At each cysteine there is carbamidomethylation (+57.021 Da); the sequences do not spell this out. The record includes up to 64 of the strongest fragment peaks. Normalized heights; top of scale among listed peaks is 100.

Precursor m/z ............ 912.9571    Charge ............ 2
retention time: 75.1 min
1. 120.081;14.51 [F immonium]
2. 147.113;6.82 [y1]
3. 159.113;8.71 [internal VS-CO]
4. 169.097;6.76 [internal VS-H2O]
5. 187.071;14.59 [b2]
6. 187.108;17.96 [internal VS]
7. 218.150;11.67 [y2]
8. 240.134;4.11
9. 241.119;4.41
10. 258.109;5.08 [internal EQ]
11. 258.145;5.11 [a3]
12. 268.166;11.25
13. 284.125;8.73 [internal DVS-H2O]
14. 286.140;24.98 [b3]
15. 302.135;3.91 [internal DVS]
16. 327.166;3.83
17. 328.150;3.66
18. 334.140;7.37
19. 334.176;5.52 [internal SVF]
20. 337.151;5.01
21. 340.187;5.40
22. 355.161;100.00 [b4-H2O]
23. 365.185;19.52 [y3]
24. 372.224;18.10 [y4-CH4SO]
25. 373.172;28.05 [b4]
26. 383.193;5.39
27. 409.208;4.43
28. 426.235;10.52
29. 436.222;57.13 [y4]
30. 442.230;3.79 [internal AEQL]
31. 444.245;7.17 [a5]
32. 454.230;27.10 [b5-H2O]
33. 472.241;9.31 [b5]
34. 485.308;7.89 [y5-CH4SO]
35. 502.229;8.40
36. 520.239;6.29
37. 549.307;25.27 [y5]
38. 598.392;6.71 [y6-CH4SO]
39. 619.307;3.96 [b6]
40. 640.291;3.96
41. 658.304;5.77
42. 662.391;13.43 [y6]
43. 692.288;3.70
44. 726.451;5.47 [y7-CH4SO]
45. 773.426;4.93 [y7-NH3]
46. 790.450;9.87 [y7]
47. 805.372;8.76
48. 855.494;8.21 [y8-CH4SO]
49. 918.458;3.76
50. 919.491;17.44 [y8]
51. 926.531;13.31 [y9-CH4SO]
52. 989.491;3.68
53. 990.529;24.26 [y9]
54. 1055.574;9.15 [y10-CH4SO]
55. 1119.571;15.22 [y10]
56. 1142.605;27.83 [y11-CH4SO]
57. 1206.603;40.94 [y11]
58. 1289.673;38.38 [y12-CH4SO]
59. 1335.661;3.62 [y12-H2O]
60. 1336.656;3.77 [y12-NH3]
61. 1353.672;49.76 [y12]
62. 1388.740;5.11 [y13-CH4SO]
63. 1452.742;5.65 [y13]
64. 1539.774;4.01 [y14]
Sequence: ADVSVFSEAEQLIAM[Oxidation]AK (confidence 0.99)
Mass error: +1.2 ppm
Matched intensity: 87%
Backbone bonds with an ion: 15 of 16
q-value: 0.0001
From protein: 3-oxoacyl-[acyl-carrier-protein] reductase (fabG, A0A857DLU7)

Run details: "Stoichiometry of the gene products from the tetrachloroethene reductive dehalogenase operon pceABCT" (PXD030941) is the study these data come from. The sample material stems from Dehalobacter restrictus. The digestion used trypsin. These are HCD spectra acquired on Orbitrap Exploris 480.